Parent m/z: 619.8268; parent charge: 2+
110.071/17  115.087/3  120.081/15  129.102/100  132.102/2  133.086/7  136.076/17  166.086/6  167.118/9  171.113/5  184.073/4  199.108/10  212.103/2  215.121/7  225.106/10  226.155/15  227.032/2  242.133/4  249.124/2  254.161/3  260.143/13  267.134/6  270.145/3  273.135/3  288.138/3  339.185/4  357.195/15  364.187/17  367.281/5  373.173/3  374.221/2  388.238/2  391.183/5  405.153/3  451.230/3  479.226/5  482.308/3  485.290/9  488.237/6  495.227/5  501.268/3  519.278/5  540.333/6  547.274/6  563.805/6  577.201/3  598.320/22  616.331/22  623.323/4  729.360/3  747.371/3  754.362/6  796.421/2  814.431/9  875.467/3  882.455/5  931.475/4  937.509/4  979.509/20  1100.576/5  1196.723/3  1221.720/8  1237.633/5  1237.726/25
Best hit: KMPKMKMPTF 99%
Formula: C56H95N13O12S3 | Monoisotopic mass: 1237.6385 Da | Bonds covered: 8 of 9 | Protein match: Neuroblast differentiation-associated protein AHNAK (AHNAK, Q09666) | Protein positions: 627-636 | Organism: Homo sapiens | Residues the ladder does not order: K1-M2
Identified fragments:
  120.081 Imm-F
  166.086 y1+
  242.133 b2-H2O+
  249.124 y2-H2O+
  260.143 b2+
  267.134 y2+
  339.185 b3-H2O+
  357.195 b3+
  364.187 y3+
  388.238 int(KMK)
  391.183 int(MKM)
  485.290 b4+
  488.237 int(MPKM)
  495.227 y4+
  519.278 int(KMKM)
  598.320 b5-H2O+
  616.331 b5+
  623.323 y5+
  754.362 y6+
  875.467 b7+
  882.455 y7+
  979.509 y8+

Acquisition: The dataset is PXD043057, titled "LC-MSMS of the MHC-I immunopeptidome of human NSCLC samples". Sample source (organism): Homo sapiens. Sample conditions: material: lung tumor tissue; clinical group: non-small cell lung carcinoma; extract: MHC class I immunoprecipitation (W6/32), eluted peptides. A protease was not used on the sample before the peptides were measured. Instrument: orbitrap.